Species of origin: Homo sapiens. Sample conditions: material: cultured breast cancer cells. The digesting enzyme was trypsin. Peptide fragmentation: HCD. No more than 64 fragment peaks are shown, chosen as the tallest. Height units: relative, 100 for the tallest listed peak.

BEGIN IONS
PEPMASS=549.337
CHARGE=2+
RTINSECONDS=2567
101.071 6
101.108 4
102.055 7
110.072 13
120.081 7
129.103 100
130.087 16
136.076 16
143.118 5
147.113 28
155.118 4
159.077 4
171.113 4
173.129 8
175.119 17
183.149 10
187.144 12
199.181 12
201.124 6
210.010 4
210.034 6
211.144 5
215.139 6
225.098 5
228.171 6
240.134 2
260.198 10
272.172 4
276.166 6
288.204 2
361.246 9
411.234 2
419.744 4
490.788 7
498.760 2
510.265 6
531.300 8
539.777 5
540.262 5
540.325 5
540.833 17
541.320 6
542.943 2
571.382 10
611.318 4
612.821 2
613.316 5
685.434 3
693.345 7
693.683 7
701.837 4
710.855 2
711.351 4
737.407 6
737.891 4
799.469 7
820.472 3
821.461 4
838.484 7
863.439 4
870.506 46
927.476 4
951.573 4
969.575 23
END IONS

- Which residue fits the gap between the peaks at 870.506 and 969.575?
  Taking the difference yields 99.069, in agreement with valine (V), residue mass 99.068.

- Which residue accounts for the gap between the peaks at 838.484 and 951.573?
  Observed 113.089, residue mass 113.084, matched to leucine or isoleucine (L/I).

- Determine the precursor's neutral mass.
  With 1.00728 as the proton mass, (m/z − 1.00728) × 2 = 1096.659 Da.

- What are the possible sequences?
  KVANNPLTIK
How sure: secure

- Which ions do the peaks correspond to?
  [(129.10, "y1-18"), (870.51, "y8"), (147.11, "y1"), (969.58, "y9"), (130.09, "y1-17"), (571.38, "y5"), (260.20, "y2"), (361.25, "y3"), (799.47, "y7"), (838.48, "b8"), (228.17, "b2"), (510.27, "b5-17"), (211.14, "b2-17"), (419.74, "b8^2"), (821.46, "b8-17"), (101.11, "a1"), (951.57, "b9"), (820.47, "b8-18"), (411.23, "b8-17^2")]

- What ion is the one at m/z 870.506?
  The peak at m/z 870.506 is the ion y8, which here means the last 8 residues (ANNPLTIK), charge 1+.

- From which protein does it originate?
  Protein FAM222B (FAM222B, Q8WU58), residues 51 to 60.

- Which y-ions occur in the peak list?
  y1, y2, y3, y5, y7, y8 and y9.